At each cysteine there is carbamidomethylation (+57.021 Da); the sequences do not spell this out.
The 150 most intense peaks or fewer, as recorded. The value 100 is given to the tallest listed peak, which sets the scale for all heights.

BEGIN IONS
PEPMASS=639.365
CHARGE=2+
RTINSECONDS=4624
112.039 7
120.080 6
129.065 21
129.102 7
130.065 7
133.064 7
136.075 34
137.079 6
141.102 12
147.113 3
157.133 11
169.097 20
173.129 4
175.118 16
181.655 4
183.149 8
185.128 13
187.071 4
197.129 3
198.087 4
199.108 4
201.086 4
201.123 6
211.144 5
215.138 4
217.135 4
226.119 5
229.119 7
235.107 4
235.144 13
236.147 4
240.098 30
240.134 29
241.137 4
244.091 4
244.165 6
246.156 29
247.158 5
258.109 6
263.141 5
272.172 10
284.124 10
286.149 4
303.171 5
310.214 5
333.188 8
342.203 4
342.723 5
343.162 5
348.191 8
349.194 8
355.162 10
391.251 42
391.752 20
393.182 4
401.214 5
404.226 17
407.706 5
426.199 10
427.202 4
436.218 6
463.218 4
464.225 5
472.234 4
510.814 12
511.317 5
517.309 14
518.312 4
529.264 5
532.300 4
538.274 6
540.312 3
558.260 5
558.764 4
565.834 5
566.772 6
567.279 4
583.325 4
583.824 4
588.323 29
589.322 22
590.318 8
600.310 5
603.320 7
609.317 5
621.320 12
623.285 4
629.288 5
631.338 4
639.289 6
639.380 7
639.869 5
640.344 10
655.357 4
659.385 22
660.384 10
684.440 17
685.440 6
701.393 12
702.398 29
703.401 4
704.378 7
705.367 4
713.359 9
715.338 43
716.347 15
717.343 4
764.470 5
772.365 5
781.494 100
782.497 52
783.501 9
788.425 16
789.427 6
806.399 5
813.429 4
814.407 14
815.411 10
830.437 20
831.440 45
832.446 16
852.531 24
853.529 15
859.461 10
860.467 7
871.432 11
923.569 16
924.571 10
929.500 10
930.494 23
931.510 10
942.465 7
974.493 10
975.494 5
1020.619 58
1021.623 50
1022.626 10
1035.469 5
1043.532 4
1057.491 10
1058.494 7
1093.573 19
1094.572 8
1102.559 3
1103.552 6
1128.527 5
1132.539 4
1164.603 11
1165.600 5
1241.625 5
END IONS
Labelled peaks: y1 175.118; y6 684.440; y6 2+ 342.723; y7 781.494; y7 2+ 391.251; y8 852.531; y9 923.569; y10 1020.619; y10 2+ 510.814; b2 258.109; b3 355.162; b4 426.199; y7-NH3 764.470; y11-H2O 2+ 565.834; b2-H2O 240.098; PAA internal 240.134; PVL internal 310.214; PAA internal 13C 241.137; y7 2+ 13C 391.752; b4 13C 427.202; y10 2+ 13C 511.317; y6 13C 685.440; y7 13C 782.497; y7 13C2 783.501; y8 13C 853.529; y9 13C 924.571; y10 13C 1021.623; y10 13C2 1022.626
Candidate sequences: {"(+42.01)-SQPAAPPVLTVR": 0.99}
Chemical formula: C57H96N16O17; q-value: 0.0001; Source protein: ABC transporter ATP-binding/permease protein Rv1747 (Rv1747, O65934); Neutral mass: 1276.715 Da; Stretches of unproven order: S1-Q2, P7-V11
Another precursor seems to contribute: RTEAAADVGADAEAAIAASR, charge 3, m/z 639.32; its peaks: y3 333.188; y4 404.226; y5 517.309; b6 600.310; y7 659.385; b7 715.338; y8 788.425; b8 814.407; y9 859.461; b9 871.432; b10 942.465; y10 974.493; b11 1057.491; b12 1128.527

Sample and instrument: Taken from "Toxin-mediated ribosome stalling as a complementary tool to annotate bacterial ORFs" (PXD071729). The material is from Mycobacterium tuberculosis H37Rv. Protease for the digest: trypsin. Instrument for these spectra: Orbitrap Eclipse.